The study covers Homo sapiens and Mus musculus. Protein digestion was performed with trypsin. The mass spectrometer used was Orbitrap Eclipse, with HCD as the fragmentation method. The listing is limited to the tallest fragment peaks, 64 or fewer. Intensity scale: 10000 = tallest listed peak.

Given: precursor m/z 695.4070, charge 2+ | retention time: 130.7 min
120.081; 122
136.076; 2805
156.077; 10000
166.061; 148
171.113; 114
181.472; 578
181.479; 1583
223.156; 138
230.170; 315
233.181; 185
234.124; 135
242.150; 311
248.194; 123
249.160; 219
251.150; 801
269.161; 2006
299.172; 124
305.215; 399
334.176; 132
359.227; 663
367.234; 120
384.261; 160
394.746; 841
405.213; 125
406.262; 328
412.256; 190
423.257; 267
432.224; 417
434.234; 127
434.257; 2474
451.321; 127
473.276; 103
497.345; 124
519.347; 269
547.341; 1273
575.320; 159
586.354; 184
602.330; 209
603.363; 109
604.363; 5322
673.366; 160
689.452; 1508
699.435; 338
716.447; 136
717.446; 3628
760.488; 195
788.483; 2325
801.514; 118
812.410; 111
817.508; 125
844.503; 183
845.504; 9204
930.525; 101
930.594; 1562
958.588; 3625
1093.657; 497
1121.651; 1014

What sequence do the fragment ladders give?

The precursor ion (m/z 695.4070, charge 2+) has a neutral mass of 1388.799 Da.

y-ion ladder, read starting at the C-terminus, from H2O plus a proton (19.018):
y1 156.077: +137.059 = H
y2 269.161: +113.084 = L/I
y3 432.224: +163.063 = Y
y5 602.330: +170.106 = a gap (could be A + V, or G + L/I, in either order)
y6 673.366: +71.036 = A
Step from the last y ion to MH+: 716.44 = a gap, left open

We read the b series from the N-terminus, starting from a proton (1.007):
b1 434.257: +433.250 = E with the terminal +304.21
b2 547.341: +113.084 = L/I
b3 604.363: +57.022 = G
b4 717.446: +113.083 = L/I
b5 788.483: +71.037 = A
b6 845.504: +57.021 = G
b7 958.588: +113.084 = L/I
b8 1121.651: +163.063 = Y
Between the last b ion and the whole peptide (MH+ - H2O): 250.15 = a gap (could be H + L/I, in either order)

Sequence matched: [+304.2071]-ELGIAGLYLH (theoretical mass 1388.799 Da). The steps do not tell L from I, so the letters chosen there are not shown by the ladders.

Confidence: confident, 99%
Peak annotations: 156.08 y1 +H; 269.16 y2 +L; 432.22 y3 +Y; 602.33 y5 +GL; 673.37 y6 +A; 434.26 b1 +[+304.2071]-E; 547.34 b2 +L; 604.36 b3 +G; 717.45 b4 +I; 788.48 b5 +A; 845.50 b6 +G; 958.59 b7 +L; 1121.65 b8 +Y; 251.15 y2-H2O; 586.35 b3-H2O; 699.44 b4-H2O; 406.26 a1; 519.35 a2; 689.45 a4; 760.49 a5; 817.51 a6; 930.59 a7; 1093.66 a8; 171.11 int. LG; 242.15 int. GIA; 299.17 int. GIAG; 334.18 int. GLY; 405.21 int. AGLY; 136.08 immonium Y; 305.22 cleaved tag